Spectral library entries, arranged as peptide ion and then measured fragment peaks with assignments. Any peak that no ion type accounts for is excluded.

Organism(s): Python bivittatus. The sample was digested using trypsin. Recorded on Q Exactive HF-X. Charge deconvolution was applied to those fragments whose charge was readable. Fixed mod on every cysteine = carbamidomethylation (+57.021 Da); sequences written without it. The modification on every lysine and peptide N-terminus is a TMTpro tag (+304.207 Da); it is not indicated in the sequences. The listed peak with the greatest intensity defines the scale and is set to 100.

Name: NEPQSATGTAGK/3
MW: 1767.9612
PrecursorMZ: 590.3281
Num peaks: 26
159.077 7 internal SA
226.119 14 internal PQ
295.140 14 internal PQS-H2O
305.214 10 tag ion
313.151 8 internal PQS
419.258 15 b1
451.320 21 y1
508.342 75 y2
520.305 9 a2
548.301 100 b2
579.379 30 y3
645.352 7 b3
680.427 9 y4
719.438 14 y5-H2O
737.448 15 y5
745.418 4 a4
773.411 36 b4
820.485 6 y6-H2O
838.496 6 y6
842.433 11 b5-H2O
860.446 10 b5
903.486 4 a6
913.469 10 b6-H2O
931.479 4 b6
932.485 5 b6 13C
1032.531 4 b7
How sure: 0.99

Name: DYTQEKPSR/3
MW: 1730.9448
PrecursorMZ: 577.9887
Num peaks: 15
175.119 12 y1
305.214 8 tag ion
342.177 8 y3-NH3
359.204 13 y3
420.241 17 b1
583.304 7 b2
684.352 5 b3
791.505 12 y4
812.409 4 b4
941.453 7 b5
1048.606 4 y6
1149.655 5 y7
1312.717 27 y8
1373.755 12 b6
1731.951 100 precursor
How sure: 0.99